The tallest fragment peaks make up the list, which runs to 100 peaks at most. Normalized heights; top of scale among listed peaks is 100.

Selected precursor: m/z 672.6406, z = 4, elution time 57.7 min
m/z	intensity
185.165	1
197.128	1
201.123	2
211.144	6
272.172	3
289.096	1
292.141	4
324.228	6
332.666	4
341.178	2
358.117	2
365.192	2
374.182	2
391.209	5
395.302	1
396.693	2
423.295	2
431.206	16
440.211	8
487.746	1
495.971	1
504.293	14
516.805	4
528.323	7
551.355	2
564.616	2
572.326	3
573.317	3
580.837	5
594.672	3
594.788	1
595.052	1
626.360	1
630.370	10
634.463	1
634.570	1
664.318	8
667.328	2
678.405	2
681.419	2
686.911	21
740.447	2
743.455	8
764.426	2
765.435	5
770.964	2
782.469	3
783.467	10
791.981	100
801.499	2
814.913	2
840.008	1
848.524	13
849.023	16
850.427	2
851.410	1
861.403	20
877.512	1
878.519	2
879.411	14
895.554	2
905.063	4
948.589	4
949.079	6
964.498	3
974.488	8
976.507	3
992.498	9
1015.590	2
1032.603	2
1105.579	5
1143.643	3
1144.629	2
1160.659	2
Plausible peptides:
1) (cam)-HPVLC(cam)QSLLPILVQHITGPVRPR: 60%
2) H(cam)PVLC(cam)QSLLPILVQHITGPVRPR: 10%
Neutral mass: 2686.533 Da
Peak identities (top candidate): {"PV internal": 197.13, "SL internal": 201.12, "LP internal": 211.14, "y2": 272.17, "C(cam)Q internal": 289.10, "b2": 292.14, "LLP internal": 324.23, "b5++": 332.67, "VQH internal": 365.19, "b3": 391.21, "b6++": 396.69, "PILV internal": 423.30, "b7-H2O++": 431.21, "b7++": 440.21, "b8-H2O++": 487.75, "y13+++": 495.97, "b4": 504.29, "y9++": 516.81, "y14+++": 528.32, "PILVQ internal": 551.36, "y10-NH3++": 572.33, "y10++": 580.84, "y11++": 630.37, "b5": 664.32, "y12-NH3++": 678.41, "y6": 681.42, "y12++": 686.91, "y13++": 743.46, "y7-NH3": 765.44, "y7": 782.47, "y14-NH3++": 783.47, "y14++": 791.98, "y15-NH3++": 840.01, "y15++": 848.52, "y15++ isotope": 849.02, "b7-H2O": 861.40, "y8-NH3": 878.52, "b7": 879.41, "y8": 895.55, "y16++": 905.06, "y17++": 948.59, "a8": 964.50, "b8-H2O": 974.49, "b8": 992.50, "y9-NH3": 1015.59, "y9": 1032.60, "b9": 1105.58, "y10-NH3": 1143.64, "y10": 1160.66}

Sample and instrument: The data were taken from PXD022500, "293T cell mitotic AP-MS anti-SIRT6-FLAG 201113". The sample comes from Homo sapiens. Sample conditions: strain: HEK293T; material: cells; treatment: paclitaxel (mitotic arrest); time: mitosis; medium: DMEM with 10% fetal bovine serum; extract: anti-FLAG immunoprecipitation, in-gel digest. Proteolysis: trypsin. Instrument: Q Exactive HF (fragmentation by HCD).